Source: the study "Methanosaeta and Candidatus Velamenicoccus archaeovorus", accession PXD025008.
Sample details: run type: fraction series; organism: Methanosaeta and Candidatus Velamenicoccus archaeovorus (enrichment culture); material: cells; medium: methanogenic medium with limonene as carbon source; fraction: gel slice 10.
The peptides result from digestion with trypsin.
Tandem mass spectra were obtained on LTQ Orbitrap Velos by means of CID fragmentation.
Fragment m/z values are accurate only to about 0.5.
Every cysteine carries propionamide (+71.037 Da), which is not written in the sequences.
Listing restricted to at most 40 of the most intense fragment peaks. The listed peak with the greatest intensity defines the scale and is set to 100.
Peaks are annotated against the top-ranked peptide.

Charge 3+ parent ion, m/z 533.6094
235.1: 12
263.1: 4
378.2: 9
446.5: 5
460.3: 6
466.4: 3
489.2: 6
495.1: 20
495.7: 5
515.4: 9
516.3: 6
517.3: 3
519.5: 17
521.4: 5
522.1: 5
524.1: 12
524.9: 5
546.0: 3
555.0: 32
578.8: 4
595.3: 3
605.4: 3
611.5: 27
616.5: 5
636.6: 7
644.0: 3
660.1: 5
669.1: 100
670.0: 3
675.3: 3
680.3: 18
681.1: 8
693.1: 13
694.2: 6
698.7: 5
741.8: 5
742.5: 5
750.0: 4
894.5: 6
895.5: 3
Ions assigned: 466.4 y3 +YKR, 595.3 y4 +E, 519.5 y8++, 555.0 y9++ +A, 611.5 y10++ +L, 669.1 y11++ +D, 742.5 y12++ +F, 263.1 b2 +DF, 378.2 b3 +D, 235.1 a2
ID: DFDLASQKVEYKR
Estimated confidence: 99%
Runners-up: none
Calculated monoisotopic mass: 1597.8100 Da | Cleavages seen: 7 of 12 | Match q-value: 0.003 | Order not fixed by the main ion series: S6-V9, Y11-R13